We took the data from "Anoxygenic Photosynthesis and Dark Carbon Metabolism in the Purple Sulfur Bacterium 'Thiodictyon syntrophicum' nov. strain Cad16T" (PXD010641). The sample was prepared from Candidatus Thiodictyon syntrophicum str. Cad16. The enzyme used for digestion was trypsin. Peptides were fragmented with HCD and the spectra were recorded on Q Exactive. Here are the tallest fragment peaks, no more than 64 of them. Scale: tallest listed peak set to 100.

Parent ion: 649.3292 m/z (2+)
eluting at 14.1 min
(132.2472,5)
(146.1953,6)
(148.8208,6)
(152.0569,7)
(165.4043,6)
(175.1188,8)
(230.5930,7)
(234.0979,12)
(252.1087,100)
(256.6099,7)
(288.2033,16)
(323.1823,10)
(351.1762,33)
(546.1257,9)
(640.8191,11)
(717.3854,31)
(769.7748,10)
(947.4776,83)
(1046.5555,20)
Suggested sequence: GGHVTEATAGEIR - probable
Modifications: none
Chemical formula: C53H88N18O20
Monoisotopic mass: 1296.6422 Da
Bond coverage: 5 of 12
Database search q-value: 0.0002
Protein match: Protein translocase subunit SecD (secD, A0A2K8UH74)
Stretches of unproven order: G1-H3, T5-E6, A7-E11
Explained peaks: y1 175.1188, b3-H2O 234.0979, b3 252.1087, y2 288.2033, a4 323.1823, b4 351.1762, p-NH3^2 640.8191, y7 717.3854, y9 947.4776, y10 1046.5555